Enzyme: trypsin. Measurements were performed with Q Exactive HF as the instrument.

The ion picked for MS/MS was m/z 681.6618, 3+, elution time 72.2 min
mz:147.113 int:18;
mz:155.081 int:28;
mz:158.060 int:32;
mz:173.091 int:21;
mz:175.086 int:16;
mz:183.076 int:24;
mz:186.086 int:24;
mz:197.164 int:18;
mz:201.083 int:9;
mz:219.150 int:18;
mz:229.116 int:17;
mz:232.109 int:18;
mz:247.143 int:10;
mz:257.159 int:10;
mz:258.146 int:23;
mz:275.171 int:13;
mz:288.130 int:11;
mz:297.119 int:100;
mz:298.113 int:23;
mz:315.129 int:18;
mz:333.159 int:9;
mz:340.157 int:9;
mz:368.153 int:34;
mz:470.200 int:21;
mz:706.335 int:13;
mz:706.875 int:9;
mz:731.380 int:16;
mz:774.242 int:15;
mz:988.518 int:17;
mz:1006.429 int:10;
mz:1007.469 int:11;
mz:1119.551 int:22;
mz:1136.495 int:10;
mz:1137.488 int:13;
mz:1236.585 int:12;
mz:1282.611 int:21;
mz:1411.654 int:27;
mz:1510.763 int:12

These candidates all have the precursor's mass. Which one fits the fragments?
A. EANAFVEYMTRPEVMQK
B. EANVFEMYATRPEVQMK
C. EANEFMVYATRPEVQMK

A
Totals of matched b and y ions: 11 for A, 5 for B and 5 for C.

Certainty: high, 99%
Labelled peaks: y1 147.113 | a2 173.091 | b2-H2O 183.076 | int. AN 186.086 | b2 201.083 | int. FV-CO 219.150 | int. VE 229.116 | int. FV 247.143 | y2-H2O 257.159 | y2-NH3 258.146 | y2 275.171 | b3-H2O 297.119 | b3 315.129 | b4-H2O 368.153 | y11++ 706.335 | y6 731.380 | y8 988.518 | y9 1119.551 | y10 1282.611 | y11 1411.654 | y12 1510.763